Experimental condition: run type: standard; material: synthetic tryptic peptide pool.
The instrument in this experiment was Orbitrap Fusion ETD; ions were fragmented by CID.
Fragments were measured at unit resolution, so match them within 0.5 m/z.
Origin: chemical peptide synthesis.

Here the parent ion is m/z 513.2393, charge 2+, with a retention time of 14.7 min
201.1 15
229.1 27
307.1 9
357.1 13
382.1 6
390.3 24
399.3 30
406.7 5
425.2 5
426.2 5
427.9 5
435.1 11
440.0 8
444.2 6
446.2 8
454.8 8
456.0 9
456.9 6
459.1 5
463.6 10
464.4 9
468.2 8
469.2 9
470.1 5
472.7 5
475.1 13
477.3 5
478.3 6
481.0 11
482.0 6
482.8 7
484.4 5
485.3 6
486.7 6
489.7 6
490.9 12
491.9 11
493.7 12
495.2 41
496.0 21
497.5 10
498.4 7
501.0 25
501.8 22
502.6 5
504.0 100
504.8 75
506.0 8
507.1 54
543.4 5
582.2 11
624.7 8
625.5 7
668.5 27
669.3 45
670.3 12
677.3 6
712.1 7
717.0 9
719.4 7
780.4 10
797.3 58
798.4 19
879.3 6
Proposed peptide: VEQSFQC[Carbamidomethyl]K (confidence 99%)
PTMs: carbamidomethylation on C7; Formula: C43H68N12O15S; Calculated mass: 1024.4648 Da; Precursor error: -0.7 ppm; Share of listed intensity explained: 39%; Bonds covered: 7 of 7; Measured neutral mass: 1024.464 Da; Cleavage: one end was not made by the enzyme; Order not shown by the fragments: none
Ions assigned: 201.1: a(2); 229.1: b(2); 307.1: y(2); 357.1: b(3); 399.3: y(6)^2; 435.1: y(3); 444.2: b(4); 463.6: y(7)^2; 504.0: prec-H2O^2; 582.2: y(4); 669.3: y(5); 670.3: y(5) isotope; 719.4: b(6); 797.3: y(6); 798.4: y(6) isotope; 879.3: b(7)